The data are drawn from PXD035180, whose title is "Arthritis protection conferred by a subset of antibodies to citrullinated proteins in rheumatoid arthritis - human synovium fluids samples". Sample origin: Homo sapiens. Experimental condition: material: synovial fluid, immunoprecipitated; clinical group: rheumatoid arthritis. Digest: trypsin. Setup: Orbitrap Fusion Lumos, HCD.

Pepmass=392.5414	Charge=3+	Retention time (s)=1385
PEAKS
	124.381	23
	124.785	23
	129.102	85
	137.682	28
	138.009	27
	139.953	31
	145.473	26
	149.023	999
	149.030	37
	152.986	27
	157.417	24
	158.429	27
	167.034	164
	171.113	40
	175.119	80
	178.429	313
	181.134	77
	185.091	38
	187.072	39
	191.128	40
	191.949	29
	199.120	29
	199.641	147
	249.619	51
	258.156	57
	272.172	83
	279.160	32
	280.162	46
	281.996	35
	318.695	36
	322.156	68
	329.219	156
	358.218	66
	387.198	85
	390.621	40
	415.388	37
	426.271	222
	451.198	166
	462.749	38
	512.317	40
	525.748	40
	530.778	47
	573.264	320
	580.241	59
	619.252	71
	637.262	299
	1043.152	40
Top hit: KLSPLGEEM(+15.99)R - 0.99
Calculated monoisotopic mass: 1174.6016 Da | Error: +0.6 ppm | Explained intensity: 35% | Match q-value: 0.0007 | Protein match: Apolipoprotein A-I (APOA1, P02647) | Location: 164-173 | Cleavage: one end was not made by the enzyme | Residues the ladder does not order: K1-S3
Labelled peaks: 175.119 [y1]; 258.156 [y2-CH4SO]; 322.156 [y2]; 329.219 [b3]; 387.198 [y3-CH4SO]; 426.271 [b4]; 451.198 [y3]; 573.264 [y5-CH4SO]; 580.241 [y4]; 619.252 [y5-H2O]; 637.262 [y5]